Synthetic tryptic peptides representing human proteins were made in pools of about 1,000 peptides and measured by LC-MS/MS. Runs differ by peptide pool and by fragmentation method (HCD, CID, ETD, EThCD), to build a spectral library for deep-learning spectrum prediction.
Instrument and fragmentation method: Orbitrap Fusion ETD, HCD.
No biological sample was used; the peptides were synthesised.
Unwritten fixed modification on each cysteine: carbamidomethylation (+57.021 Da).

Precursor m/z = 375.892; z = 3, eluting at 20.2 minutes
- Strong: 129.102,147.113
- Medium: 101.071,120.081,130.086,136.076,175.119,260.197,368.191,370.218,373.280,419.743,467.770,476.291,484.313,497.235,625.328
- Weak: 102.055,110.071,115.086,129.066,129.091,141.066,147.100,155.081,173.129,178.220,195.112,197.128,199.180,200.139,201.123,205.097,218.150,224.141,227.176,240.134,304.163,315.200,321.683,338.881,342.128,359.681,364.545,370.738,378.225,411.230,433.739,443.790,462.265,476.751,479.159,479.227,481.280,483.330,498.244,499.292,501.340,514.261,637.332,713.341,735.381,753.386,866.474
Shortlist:
#1 (pyro)-QGAKEKQLLK, probability 99%
Modified residues: cyclisation to pyroglutamate on the N-terminus; Molecular formula: C50H88N14O15; Calculated mass: 1124.6554 Da; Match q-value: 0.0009; Precursor neutral mass: 1124.654 Da; Order not shown by the fragments: G2-A3
Peak labels: 147.11 is y1, 260.20 is y2, 373.28 is y3, 501.34 is y4, 443.79 is y7^2+, 338.88 is y9^3+, 368.19 is b4, 497.24 is b5, 625.33 is b6, 753.39 is b7, 866.47 is b8, 433.74 is b8^2+, 129.10 is y1-H2O, 130.09 is y1-NH3, 483.33 is y4-H2O, 484.31 is y4-NH3, 370.74 is y6-H2O^2+, 479.23 is b5-H2O, 304.16 is b6-H2O^2+, 735.38 is b7-H2O, 481.28 is b9-H2O^2+, 141.07 is a2, 370.22 is precursor-NH3^3+, 129.07 is internal-GA, 199.18 is internal-LL-CO, 200.14 is internal-AK, 227.18 is internal-LL, 499.29 is internal-EKQL, 101.07 is imm Q, 102.06 is imm E, 498.24 is b5 M+1